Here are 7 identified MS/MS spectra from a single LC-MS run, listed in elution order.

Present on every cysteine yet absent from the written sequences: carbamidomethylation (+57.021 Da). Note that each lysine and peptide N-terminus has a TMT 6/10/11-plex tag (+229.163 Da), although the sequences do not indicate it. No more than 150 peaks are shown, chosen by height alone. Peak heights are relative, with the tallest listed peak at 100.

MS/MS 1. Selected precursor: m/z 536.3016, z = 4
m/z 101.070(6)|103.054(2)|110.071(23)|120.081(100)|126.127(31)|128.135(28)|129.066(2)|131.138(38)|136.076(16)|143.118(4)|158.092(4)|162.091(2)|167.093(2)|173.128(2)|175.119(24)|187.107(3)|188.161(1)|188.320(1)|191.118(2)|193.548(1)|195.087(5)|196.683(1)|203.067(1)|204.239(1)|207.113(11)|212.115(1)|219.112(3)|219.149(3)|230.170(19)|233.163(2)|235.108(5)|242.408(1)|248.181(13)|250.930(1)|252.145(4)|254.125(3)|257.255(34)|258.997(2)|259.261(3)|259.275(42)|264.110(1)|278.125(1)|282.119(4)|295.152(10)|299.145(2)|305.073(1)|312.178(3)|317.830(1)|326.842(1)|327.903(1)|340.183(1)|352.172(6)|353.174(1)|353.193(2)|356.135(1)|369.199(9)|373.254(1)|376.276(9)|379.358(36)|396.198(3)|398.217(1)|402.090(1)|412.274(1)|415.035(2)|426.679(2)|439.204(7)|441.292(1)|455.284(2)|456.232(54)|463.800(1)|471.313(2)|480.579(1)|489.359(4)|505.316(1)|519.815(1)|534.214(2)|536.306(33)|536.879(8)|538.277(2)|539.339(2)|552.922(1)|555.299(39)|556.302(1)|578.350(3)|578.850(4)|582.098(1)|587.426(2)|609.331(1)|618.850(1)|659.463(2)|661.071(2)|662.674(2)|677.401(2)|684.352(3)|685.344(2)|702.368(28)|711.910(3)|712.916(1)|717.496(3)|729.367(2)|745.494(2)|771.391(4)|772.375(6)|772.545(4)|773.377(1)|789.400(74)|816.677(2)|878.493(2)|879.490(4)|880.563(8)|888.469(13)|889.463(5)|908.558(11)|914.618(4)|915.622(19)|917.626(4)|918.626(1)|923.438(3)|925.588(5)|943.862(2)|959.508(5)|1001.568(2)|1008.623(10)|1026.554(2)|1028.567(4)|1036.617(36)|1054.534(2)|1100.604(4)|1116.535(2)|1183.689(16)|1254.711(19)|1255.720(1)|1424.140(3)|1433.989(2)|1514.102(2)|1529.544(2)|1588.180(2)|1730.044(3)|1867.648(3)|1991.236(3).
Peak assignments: 101.070: immonium Q; 110.071: immonium H; 120.081: immonium F; 126.127: tag reporter; 128.135: tag reporter; 131.138: tag reporter; 136.076: immonium Y; 158.092: y1-17; 167.093: internal GH-28; 175.119: y1; 187.107: internal VS; 191.118: internal FA-28; 195.087: internal GH; 207.113: internal SF-28; 219.112: internal FA; 230.170: tag ion; 235.108: internal SF; 264.110: internal SGH-18; 282.119: internal SGH; 295.152: y2-17; 312.178: y2; 352.172: y3-17; 353.174: y3-17 isotope; 369.199: y3; 373.254: b3^2+; 439.204: y4-17; 456.232: y4; 538.277: y5-17; 555.299: y5; 556.302: y5 isotope; 587.426: b1; 677.401: b8^2+; 684.352: y6-18; 685.344: y6-17; 702.368: y6; 711.910: b9-18^2+; 717.496: a3; 745.494: b3; 771.391: y7-18; 772.375: y7-17; 773.377: y7-17 isotope; 789.400: y7; 878.493: b12-18^2+; 880.563: a4; 888.469: y8; 908.558: b4; 959.508: y9; 1008.623: a5; 1036.617: b5; 1183.689: b6
Top hit: KGTYQFAVSFVSGHR [0.99]
Modifications: only the fixed ones | Elemental formula: C93[13C]8H154N24[15N]2O25 | Precursor mass error: -0.7 ppm | Backbone bonds with an ion: 13 of 14 | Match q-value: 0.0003

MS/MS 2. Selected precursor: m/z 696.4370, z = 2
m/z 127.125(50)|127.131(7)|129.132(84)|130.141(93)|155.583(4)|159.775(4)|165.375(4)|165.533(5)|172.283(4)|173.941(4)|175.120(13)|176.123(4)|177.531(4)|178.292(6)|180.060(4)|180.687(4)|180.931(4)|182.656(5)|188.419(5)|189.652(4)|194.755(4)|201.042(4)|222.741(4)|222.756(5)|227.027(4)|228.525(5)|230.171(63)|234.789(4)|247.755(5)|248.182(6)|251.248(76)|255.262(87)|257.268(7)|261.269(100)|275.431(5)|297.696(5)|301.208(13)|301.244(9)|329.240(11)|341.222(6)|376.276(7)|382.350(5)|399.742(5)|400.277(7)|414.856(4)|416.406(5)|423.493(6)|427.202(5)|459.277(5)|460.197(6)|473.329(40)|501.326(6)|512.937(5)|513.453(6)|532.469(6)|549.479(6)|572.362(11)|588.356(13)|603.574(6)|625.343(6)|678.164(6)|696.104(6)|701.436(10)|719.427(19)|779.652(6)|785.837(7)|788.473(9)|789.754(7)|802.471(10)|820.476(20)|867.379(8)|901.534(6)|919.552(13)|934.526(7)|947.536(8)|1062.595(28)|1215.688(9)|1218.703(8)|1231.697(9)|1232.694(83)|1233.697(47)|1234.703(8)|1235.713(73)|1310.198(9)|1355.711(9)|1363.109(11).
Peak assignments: 127.125: tag reporter; 127.131: tag reporter; 129.132: tag reporter; 130.141: tag reporter; 230.171: tag ion; 301.208: b1; 376.276: y1; 459.277: b3; 473.329: y2; 572.362: b4; 719.427: b5; 802.471: b6-18; 820.476: b6; 901.534: b7-18; 919.552: b7
Top hit: ATGIFTVPK [0.90]
Modifications: only the fixed ones | Elemental formula: C60[13C]8H112N12[15N]2O16 | Precursor mass error: +0.3 ppm | Backbone bonds with an ion: 7 of 8 | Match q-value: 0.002

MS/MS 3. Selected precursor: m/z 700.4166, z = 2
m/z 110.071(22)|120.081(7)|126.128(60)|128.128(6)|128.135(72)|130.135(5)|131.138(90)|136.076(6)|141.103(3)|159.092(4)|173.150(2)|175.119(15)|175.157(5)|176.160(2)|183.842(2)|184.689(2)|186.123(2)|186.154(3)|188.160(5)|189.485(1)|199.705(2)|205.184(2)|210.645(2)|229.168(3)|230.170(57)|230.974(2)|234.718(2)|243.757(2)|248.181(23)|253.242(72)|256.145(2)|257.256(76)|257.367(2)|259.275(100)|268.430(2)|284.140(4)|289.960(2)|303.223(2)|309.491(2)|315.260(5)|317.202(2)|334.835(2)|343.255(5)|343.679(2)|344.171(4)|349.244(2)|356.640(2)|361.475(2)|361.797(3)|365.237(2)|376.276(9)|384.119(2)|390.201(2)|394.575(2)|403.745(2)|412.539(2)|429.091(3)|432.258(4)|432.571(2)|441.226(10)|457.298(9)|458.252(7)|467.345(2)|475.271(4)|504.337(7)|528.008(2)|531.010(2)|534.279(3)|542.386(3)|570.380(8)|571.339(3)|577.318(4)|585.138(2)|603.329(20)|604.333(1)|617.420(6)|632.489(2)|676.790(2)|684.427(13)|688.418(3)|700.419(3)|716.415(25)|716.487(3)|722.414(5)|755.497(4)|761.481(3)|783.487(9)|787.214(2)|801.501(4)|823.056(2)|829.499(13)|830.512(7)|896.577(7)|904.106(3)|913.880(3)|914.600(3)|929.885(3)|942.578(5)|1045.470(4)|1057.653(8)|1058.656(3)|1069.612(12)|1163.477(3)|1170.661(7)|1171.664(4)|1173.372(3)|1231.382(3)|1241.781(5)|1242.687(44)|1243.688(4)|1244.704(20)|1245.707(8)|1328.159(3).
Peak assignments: 126.128: tag reporter; 128.128: tag reporter; 128.135: tag reporter; 130.135: tag reporter; 131.138: tag reporter; 159.092: immonium W; 175.119: y1; 230.170: tag ion; 303.223: a1; 344.171: y2-17; 441.226: y3-17; 458.252: y3; 475.271: b3; 571.339: y4; 603.329: b4; 604.333: b4 isotope; 684.427: y5; 688.418: a5; 700.419: precursor^2+; 716.415: b5; 801.501: a6; 829.499: b6; 942.578: b7; 1069.612: y9
Top hit: TGSQIILPWR [0.99]
Modifications: only the fixed ones | Elemental formula: C62[13C]4H107N16[15N]O16 | Precursor mass error: +0.0 ppm | Backbone bonds with an ion: 7 of 9 | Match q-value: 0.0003

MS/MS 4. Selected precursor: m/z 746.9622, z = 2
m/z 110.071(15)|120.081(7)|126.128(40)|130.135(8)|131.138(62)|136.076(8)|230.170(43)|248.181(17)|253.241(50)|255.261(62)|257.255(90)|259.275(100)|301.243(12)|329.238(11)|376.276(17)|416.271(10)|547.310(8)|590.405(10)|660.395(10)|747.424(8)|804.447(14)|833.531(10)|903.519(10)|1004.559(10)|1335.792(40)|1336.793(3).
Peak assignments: 126.128: tag reporter; 130.135: tag reporter; 131.138: tag reporter; 230.170: tag ion; 301.243: a1; 329.238: b1; 376.276: y1; 416.271: b2; 547.310: b3; 590.405: y3; 660.395: b4; 804.447: b6; 833.531: y6; 903.519: b7; 1004.559: b8
Top hit: VSMLSGVTIK [0.99]
Modifications: only the fixed ones | Elemental formula: C61[13C]8H123N13[15N]2O18S | Precursor mass error: -0.1 ppm | Backbone bonds with an ion: 8 of 9 | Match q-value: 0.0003

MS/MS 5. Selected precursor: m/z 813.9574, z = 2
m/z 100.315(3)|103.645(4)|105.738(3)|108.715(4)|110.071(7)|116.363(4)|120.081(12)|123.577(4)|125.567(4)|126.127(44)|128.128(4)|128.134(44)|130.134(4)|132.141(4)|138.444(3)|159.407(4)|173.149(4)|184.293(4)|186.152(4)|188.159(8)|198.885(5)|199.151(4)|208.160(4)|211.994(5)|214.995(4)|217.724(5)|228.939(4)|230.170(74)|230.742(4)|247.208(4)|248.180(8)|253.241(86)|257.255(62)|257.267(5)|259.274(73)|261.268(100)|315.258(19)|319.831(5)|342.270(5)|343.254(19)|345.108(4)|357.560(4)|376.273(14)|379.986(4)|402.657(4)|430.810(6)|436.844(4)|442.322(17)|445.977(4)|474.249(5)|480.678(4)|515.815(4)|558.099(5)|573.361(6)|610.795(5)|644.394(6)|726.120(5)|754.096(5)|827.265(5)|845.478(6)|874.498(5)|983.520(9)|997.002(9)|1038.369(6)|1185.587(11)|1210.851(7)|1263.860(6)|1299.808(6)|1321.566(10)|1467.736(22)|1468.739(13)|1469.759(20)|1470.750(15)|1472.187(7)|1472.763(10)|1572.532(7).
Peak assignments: 126.127: tag reporter; 128.128: tag reporter; 128.134: tag reporter; 130.134: tag reporter; 230.170: tag ion; 315.258: a1; 343.254: b1; 376.273: y1; 442.322: b2; 573.361: b3; 644.394: b4; 983.520: y6; 1185.587: y8
Top hit: LVMASGYNWK [0.90]
Modifications: only the fixed ones | Elemental formula: C70[13C]8H121N15[15N]2O18S | Precursor mass error: -0.2 ppm | Backbone bonds with an ion: 5 of 9 | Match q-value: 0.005

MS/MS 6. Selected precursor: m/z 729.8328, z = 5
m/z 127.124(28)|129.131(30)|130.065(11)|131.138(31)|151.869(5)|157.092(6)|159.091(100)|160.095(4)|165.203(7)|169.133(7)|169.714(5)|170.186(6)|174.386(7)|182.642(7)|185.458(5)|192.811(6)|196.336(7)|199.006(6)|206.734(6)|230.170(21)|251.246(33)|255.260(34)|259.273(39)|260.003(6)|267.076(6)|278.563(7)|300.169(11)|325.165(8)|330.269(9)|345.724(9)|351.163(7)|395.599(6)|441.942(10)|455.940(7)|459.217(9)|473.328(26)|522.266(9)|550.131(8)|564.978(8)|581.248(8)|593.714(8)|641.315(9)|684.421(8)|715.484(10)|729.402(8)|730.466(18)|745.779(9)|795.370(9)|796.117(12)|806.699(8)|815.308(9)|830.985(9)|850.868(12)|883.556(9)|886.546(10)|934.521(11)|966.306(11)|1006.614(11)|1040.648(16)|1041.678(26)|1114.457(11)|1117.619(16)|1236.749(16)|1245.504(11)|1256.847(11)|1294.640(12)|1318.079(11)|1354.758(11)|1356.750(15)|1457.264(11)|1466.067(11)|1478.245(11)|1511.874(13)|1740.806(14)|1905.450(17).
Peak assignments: 127.124: tag reporter; 129.131: tag reporter; 131.138: tag reporter; 159.091: immonium W; 160.095: immonium W isotope; 230.170: tag ion; 473.328: y2; 715.484: b2; 1040.648: b5; 1041.678: y5
Top hit: QKPIDPVIWLADWLLENNPNKPK [0.90]
Modifications: only the fixed ones | Elemental formula: C160[13C]16H278N36[15N]4O42 | Precursor mass error: +0.3 ppm | Backbone bonds with an ion: 4 of 22 | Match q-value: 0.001

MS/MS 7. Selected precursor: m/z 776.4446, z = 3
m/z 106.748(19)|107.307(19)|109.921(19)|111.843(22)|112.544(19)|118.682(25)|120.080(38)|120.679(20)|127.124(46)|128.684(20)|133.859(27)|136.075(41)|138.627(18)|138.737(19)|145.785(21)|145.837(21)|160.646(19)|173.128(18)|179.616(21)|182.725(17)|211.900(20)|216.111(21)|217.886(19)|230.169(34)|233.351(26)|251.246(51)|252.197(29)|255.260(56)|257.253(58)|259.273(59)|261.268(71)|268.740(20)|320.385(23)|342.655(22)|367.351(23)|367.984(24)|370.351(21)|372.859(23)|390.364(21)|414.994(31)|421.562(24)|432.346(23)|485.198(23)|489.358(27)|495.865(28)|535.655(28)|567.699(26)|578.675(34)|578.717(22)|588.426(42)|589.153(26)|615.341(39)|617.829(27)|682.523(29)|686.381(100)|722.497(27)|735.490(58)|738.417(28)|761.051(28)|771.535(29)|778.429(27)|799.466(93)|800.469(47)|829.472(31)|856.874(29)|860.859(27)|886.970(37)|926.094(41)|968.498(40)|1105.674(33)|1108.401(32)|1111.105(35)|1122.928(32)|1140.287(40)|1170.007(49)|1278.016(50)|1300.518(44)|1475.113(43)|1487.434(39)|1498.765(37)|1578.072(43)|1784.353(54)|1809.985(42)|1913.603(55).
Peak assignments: 120.080: immonium F; 127.124: tag reporter; 136.075: immonium Y; 230.169: tag ion; 489.358: y2; 588.426: y3; 615.341: b3; 686.381: b4; 735.490: y4; 799.466: b5; 800.469: b5 isotope
Top hit: AWQALPDFGITYFVIK [0.90]
Modifications: only the fixed ones | Elemental formula: C109[13C]8H173N21[15N]2O26 | Precursor mass error: -0.5 ppm | Backbone bonds with an ion: 6 of 15 | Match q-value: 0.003

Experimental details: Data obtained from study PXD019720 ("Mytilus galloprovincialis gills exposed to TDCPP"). The sample is from Mytilus galloprovincialis. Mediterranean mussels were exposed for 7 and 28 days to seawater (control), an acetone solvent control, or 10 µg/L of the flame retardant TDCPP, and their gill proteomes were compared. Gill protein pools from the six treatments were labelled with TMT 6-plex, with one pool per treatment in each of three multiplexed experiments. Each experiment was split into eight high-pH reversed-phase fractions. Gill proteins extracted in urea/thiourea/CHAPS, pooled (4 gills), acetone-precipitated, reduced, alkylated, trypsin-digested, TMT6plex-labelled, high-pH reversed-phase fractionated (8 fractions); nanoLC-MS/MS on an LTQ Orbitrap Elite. Conditions of this sample: run type: fraction series; material: gills; mixed conditions: control, solvent control (acetone) and TDCPP 10 µg/L at 7 and 28 days; extract: high pH reversed-phase peptide fraction; fraction: fraction 8. The peptides result from digestion with trypsin. Acquired on LTQ Orbitrap Elite.